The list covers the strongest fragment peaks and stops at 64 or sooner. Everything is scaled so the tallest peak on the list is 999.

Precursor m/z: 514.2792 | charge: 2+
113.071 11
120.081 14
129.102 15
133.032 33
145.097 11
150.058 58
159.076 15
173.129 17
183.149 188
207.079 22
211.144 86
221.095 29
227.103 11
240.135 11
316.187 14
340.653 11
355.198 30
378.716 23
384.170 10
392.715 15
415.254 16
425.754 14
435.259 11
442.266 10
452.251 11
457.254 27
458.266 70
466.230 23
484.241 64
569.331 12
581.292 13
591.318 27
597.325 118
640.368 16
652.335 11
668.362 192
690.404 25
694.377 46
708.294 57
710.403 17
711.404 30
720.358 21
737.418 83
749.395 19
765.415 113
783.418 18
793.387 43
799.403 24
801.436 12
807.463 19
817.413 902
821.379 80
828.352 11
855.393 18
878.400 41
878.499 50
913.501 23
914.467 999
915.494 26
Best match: LPPEKELAM (confidence 99%)
Modifications: none
Calculated mass: 1026.5420 Da
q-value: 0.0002
Protein match: Elongation factor Tu, mitochondrial (TUFM, P49411)
Protein's organism: Homo sapiens
Residues the ladder does not order: K5-E6
Peak identities:
y1+ 150.058
y2+ 221.095
y5+ 591.318
y6+ 720.358
y7+ 817.413
y8+ 914.467
b2+ 211.144
b6+ 694.377
b7+ 807.463
b8+ 878.499
y7-H2O+ 799.403
a2+ 183.149
int(PE) 227.103
int(PEK) 355.198
int(KELA) 442.266
int(PPEK) 452.251
int(PEKE) 484.241
int(PPEKE) 581.292
int(PEKEL) 597.325
int(PEKELA) 668.362

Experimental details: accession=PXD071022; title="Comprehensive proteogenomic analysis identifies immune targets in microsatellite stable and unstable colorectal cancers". Taxonomy: Homo sapiens. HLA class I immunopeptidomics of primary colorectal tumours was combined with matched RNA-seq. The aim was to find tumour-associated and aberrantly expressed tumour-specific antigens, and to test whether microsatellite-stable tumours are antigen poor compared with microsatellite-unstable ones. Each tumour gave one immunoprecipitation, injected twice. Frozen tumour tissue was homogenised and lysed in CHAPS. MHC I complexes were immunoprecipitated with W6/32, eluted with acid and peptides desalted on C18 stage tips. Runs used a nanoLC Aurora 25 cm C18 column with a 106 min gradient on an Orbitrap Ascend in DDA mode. Recorded for this sample: material: primary tumor tissue (rectum); clinical group: rectum adenocarcinoma; extract: HLA class I peptides (W6/32 immunoprecipitation). Digestion protocol: none (no protease). For these measurements the instrument was Orbitrap Ascend.